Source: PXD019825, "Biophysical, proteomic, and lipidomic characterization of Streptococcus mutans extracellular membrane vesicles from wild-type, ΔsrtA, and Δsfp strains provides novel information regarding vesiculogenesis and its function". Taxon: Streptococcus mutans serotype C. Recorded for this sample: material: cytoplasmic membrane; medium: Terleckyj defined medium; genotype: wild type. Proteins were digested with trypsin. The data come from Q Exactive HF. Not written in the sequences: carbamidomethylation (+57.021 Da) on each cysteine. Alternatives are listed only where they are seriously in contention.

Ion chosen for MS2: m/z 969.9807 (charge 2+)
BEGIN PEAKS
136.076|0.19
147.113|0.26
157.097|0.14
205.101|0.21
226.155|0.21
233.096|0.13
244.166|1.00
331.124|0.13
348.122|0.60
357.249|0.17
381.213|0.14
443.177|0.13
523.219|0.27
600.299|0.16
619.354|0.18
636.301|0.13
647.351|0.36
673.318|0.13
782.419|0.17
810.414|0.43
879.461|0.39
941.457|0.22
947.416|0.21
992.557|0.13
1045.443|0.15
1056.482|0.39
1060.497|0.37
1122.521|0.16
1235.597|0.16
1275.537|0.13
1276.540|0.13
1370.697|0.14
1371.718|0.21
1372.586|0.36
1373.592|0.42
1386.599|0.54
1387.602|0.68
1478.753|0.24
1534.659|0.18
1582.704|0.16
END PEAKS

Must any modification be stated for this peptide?
None to report.

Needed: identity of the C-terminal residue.
The residue is lysine (K).

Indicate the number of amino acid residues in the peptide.
The peptide has 17 residues.

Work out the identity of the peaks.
{"147.113": "y1 +K", "244.166": "y2 +P", "357.249": "y3 +L", "879.461": "y7", "992.557": "y8 +L", "1478.753": "y13", "233.096": "b2 +TM", "348.122": "b3 +D", "947.416": "b9", "1060.497": "b10 +L", "1582.704": "b14", "226.155": "y2-18", "205.101": "a2", "523.219": "internal PYFD", "636.301": "internal PYFDL", "136.076": "immonium Y"}

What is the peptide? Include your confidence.
1. TMDIGGDKELPYFDLPK	99%